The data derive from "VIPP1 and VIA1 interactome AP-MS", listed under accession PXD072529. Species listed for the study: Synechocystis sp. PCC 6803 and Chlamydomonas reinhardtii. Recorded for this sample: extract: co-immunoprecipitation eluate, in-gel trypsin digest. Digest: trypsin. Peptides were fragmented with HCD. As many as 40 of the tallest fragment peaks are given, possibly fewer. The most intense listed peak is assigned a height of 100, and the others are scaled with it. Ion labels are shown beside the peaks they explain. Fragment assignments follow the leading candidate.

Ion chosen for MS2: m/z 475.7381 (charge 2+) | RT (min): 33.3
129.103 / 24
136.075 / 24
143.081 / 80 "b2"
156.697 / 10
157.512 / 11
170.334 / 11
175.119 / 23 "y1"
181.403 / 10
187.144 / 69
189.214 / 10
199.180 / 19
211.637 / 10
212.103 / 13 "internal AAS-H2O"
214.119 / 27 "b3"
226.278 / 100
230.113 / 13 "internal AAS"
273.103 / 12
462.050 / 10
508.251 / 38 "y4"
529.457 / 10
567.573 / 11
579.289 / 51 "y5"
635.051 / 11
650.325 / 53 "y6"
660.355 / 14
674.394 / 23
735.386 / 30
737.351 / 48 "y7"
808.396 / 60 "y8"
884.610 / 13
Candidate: AAASAAAFDR, almost certain
Molecular formula: C40H63N13O14; Theoretical neutral mass: 949.4617 Da; Precursor error: -0.1 ppm; Bonds covered: 6 of 9; Source protein: Acyl-coenzyme A oxidase (CHLRE_16g687350v5, A0A2K3CUM5); Position in protein: 509-518; Residues whose order the peaks leave open: A7-D9